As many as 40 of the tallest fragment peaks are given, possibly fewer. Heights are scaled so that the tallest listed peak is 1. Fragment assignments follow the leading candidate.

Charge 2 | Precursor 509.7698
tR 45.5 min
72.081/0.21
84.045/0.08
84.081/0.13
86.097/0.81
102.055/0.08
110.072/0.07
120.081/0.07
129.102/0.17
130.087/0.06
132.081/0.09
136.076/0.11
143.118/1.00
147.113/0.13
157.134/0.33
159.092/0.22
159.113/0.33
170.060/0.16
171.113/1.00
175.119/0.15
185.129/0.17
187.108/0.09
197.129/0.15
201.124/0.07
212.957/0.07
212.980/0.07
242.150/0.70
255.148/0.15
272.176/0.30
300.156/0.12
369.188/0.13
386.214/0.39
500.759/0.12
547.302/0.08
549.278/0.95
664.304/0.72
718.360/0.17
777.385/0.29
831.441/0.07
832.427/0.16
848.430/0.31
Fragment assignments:
| m/z | ion |
|---|---|
| 175.12 | y1 +R |
| 386.21 | y3 +PN |
| 549.28 | y4 +Y |
| 664.30 | y5 +D |
| 777.39 | y6 +L |
| 848.43 | y7 +A |
| 171.11 | b2 +GL |
| 242.15 | b3 +A |
| 369.19 | y3-17 |
| 143.12 | a2 |
| 500.76 | precursor-18^2 |
| 157.13 | internal LA-28 |
| 185.13 | internal LA |
| 300.16 | internal ALD |
| 86.10 | imm. L/I |
| 136.08 | imm. Y |
Peptide matches: {"GLALDYPNR": "very strong"}
PTMs: none; Calculated monoisotopic mass: 1017.5243 Da; Error: +0.7 ppm; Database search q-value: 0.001; Neutral mass: 1017.525 Da; Peptide ends: one end was not made by the enzyme; Residues whose order the peaks leave open: G1-L2, P7-N8

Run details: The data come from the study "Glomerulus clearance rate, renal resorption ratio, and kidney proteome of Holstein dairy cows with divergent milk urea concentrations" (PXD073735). Sample: Bos taurus. Experimental condition: strain: German Holstein; material: kidney cortex and medulla; medium: total mixed ration, 15% crude protein. The proteins were cleaved with trypsin. Spectra from Q Exactive HF.